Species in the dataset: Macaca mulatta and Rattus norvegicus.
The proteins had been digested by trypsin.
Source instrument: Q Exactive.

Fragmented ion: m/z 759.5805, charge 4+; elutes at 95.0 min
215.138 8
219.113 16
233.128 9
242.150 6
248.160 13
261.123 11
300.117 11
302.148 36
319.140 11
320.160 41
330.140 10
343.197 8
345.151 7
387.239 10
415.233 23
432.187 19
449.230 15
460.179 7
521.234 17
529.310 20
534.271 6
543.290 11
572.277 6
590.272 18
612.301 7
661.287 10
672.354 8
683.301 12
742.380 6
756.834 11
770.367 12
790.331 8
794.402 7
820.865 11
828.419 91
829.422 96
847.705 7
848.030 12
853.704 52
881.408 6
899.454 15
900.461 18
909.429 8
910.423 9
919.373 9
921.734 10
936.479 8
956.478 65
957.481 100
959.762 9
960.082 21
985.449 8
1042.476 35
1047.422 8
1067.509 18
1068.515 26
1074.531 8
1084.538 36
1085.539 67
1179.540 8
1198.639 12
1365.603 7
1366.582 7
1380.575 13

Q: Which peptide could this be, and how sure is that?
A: SANGFPYREDEEGAFGEHGSQGTYSNTK - almost certain

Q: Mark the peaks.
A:
248.160	y2
302.148	internal GFP
319.140	internal NGF
330.140	b4
449.230	y4
460.179	b5-NH3
590.272	y11²⁺
612.301	y5
683.301	y13²⁺
756.834	y14²⁺
770.367	y7
790.331	internal PYREDE
820.865	y16²⁺
853.704	y23³⁺
881.408	y8-NH3
921.734	y25³⁺
985.449	y9
1042.476	y10
1179.540	y11
1365.603	y13